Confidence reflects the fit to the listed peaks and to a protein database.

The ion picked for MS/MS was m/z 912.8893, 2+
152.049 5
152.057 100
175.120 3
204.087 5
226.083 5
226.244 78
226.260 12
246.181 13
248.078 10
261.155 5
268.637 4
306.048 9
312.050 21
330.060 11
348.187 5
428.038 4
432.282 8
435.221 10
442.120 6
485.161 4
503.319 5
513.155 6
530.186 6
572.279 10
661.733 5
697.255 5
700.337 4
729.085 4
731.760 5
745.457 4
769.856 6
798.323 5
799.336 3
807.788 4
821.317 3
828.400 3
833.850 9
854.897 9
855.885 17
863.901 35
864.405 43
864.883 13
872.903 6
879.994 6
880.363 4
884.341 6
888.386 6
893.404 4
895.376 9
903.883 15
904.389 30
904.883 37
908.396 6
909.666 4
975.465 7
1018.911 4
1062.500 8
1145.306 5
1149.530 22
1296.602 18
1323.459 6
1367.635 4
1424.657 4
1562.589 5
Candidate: NGDNGAFSSFQQHSSNK
Confidence in the match: high
Mass error: -10.0 ppm
Stretches of unproven order: G2-D3, N16-K17
Explained peaks: y2 (261.155), y3 (348.187), y4 (435.221), y5 (572.279), y6 (700.337), y7 (828.400), y8 (975.465), y9 (1062.500), y10 (1149.530), y11 (1296.602), y12 (1367.635), y13 (1424.657), y14 2+ (769.856), y16 2+ (855.885), precursor-H2O 2+ (903.883), precursor-NH3 2+ (904.389), precursor-NH3 2+ M+1 (904.883)

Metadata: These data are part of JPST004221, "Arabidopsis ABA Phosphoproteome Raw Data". The sample analysed here came from Arabidopsis thaliana. Experimental condition: strain: Col-0; genotype: wild type; material: root; treatment: abscisic acid (ABA); dose: 50 µM; time: 0 min; extract: phosphopeptide enrichment (HAMMOC). The digesting enzyme was trypsin. Fragmentation: HCD; instrument: Q Exactive.